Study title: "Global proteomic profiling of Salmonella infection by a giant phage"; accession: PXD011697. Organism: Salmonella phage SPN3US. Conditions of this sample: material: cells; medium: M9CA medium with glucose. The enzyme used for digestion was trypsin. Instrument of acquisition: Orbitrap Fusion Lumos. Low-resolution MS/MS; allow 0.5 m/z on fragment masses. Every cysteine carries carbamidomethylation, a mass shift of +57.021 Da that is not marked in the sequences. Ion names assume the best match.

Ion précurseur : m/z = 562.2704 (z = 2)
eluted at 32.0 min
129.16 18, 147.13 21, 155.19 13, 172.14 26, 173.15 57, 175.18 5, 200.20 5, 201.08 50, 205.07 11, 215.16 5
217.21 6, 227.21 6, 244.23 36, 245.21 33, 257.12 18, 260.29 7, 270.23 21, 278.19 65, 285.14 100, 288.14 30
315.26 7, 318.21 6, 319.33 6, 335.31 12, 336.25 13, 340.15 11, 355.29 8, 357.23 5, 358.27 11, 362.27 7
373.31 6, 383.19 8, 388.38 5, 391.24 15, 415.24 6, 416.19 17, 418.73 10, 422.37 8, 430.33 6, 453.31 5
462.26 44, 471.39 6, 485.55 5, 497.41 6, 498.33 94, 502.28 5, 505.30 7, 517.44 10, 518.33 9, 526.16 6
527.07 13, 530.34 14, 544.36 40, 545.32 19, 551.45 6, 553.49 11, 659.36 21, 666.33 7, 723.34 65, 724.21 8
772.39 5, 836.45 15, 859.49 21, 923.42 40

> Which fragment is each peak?
y(1)-H2O (129.16); y(1) (147.13); a(2) (173.15); b(2) (201.08); y(2)-H2O (257.12); b(3)-H2O (270.23); b(3) (288.14); y(6)(2+) (362.27); a(4) (373.31); b(4)-H2O (383.19); y(7)(2+) (418.73); y(3) (422.37); a(5) (430.33); y(8)(2+) (462.26); y(9)(2+) (527.07); p-H2O(2+) (553.49); y(5) (666.33); y(6) (723.34); y(6)+i (724.21); y(7) (836.45); y(8) (923.42)

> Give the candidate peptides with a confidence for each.
AESIGDEM(+15.99)KK
Reliability: near certain